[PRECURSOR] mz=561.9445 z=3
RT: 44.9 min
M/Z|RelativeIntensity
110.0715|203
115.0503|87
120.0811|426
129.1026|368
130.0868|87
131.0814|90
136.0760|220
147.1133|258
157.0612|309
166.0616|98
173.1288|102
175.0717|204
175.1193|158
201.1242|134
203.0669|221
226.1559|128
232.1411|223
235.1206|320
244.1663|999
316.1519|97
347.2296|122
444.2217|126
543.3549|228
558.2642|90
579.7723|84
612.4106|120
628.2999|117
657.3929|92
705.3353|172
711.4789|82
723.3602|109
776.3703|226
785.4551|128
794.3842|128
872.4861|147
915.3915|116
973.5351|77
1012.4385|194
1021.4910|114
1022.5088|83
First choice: SDLLPHFETDAVDPK
Probability: 0.99
Alternatives: nothing close
Modifications: none | Chemical formula: C75H114N18O26 | Monoisotopic mass: 1682.8152 Da | Error: -2.1 ppm | Explained intensity: 46% | Bond coverage: 7 of 14 | Neutral mass: 1682.812 Da | Residues whose order the peaks leave open: S1-D2, F7-D13
Matched peaks: immonium H at 110.07; immonium F at 120.08; y1-H2O at 129.10; y1-NH3 at 130.09; y1 at 147.11; a2 at 175.07; b2 at 203.07; y2-H2O at 226.16; y2 at 244.17; b3 at 316.15; y10 2+ at 579.77; y11 2+ at 628.30; y9 at 1021.49; b9-H2O at 1022.51

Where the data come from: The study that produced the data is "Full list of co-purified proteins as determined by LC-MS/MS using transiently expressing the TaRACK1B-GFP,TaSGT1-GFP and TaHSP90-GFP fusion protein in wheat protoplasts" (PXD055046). Derived from Triticum aestivum. Sample conditions: material: protoplasts; genotype: transient expression of TaSGT1-GFP; treatment: bait TaSGT1-GFP; time: 16 h after transfection; extract: immunoprecipitation eluate. Enzyme used for proteolysis: trypsin. MS/MS fragmentation: HCD.